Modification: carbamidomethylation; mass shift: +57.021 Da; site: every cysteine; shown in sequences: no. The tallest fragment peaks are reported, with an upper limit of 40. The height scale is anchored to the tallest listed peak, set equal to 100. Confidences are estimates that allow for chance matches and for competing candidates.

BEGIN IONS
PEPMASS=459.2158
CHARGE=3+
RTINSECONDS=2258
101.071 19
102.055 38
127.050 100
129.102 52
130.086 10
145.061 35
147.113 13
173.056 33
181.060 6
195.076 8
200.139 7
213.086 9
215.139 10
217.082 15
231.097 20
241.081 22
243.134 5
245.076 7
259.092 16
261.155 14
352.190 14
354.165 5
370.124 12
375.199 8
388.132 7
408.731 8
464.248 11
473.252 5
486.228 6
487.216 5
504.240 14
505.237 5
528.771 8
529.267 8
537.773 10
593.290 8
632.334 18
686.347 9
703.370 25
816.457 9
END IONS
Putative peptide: GDEEELAKENNK
Reliability: 0.99
Other possibilities: nothing close
Modified residues: none
Molecular formula: C55H90N16O25
Calculated mass: 1374.6263 Da
Intensity explained: 75%
Bond coverage: 10 of 11
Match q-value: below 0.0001
Observed mass: 1374.626 Da
Residues whose order the peaks leave open: G1-D2
Assigned peaks:
  147.11 y1
  261.16 y2
  375.20 y3
  504.24 y4
  632.33 y5
  703.37 y6
  352.19 y6++
  816.46 y7
  408.73 y7++
  473.25 y8++
  537.77 y9++
  173.06 b2
  129.10 y1-H2O
  130.09 y1-NH3
  486.23 y4-H2O
  487.22 y4-NH3
  686.35 y6-NH3
  464.25 y8-H2O++
  528.77 y9-H2O++
  593.29 y10-H2O++
  145.06 a2
  200.14 internal AK
  215.14 internal EL-CO
  217.08 internal DE-CO
  231.10 internal EE-CO
  241.08 internal EE-H2O
  243.13 internal EL
  245.08 internal DE
  259.09 internal EE
  370.12 internal EEE-H2O
  388.13 internal EEE
  102.06 Imm-E

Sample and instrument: The sample material stems from Glycine max. Sample conditions: material: leaf; setting: growth chamber, vermiculite; time: 28 days after planting. The proteins were cleaved with trypsin. Spectrometer: Q Exactive HF.